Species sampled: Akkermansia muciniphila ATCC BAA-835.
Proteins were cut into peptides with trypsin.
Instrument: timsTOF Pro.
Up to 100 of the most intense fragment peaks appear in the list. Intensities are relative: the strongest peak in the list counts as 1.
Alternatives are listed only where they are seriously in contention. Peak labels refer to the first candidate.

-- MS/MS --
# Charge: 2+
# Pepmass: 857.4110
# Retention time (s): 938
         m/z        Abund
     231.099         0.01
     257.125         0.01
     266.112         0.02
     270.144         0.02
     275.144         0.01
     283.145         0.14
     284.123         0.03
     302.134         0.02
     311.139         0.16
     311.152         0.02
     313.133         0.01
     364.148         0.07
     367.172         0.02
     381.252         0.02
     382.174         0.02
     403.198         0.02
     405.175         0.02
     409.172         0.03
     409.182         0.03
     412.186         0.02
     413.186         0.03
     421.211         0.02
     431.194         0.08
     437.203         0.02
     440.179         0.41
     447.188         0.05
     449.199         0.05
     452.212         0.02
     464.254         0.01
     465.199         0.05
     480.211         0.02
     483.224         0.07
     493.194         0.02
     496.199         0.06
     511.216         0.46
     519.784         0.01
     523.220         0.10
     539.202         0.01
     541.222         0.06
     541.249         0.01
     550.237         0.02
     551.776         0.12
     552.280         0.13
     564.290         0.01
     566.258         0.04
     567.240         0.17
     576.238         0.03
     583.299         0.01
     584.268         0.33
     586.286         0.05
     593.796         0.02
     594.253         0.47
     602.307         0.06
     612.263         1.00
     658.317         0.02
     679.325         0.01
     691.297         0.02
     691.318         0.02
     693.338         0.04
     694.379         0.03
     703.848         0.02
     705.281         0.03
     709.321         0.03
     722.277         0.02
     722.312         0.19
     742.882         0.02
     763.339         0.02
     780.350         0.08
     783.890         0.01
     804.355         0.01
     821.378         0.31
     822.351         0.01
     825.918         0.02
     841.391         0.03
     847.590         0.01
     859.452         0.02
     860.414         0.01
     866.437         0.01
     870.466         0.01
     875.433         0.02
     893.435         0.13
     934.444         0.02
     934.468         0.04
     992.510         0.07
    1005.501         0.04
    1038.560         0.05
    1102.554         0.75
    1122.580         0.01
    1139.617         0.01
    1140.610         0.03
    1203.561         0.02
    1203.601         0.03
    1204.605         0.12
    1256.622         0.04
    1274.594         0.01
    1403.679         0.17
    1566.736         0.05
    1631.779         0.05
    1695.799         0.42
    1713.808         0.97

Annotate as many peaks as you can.
y3 +M(ox)DK 409.172; y4 +A 480.211; y5 +N 594.253; y6 +Q 722.312; y7 +V 821.378; y8 +I 934.468; y9 +A 1005.501; y10 +P 1102.554; y10++ 551.776; y11 +T 1203.601; y11++ 602.307; y13 +EA 1403.679; y14 +Y 1566.736; y14++ 783.890; b2 +FY 311.139; b3 +E 440.179; b4 +A 511.216; b5 +T 612.263; b6 +P 709.321; b7 +A 780.350; b8 +I 893.435; b9 +V 992.510; y5-H2O 576.238; y6-CH4SO 658.317; y6-NH3 705.281; y7-NH3 804.355; y8-CH4SO 870.466; y10-CH4SO 1038.560; y10-CH4SO++ 519.784; y11-NH3++ 593.796; y12-H2O 1256.622; y13-H2O++ 693.338; b6-H2O 691.318; b8-H2O 875.433; a2 283.145; a3 412.186; a4 483.224; a5 584.268; p 1713.808; internal-ATP 270.144; internal-EAT-H2O 284.123; internal-EAT 302.134; internal-YEA 364.148; internal-YEAT 465.199; y10++ isotope 552.280

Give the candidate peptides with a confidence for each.
FYEATPAIVQNAM(ox)DK
Chance of being right: 99%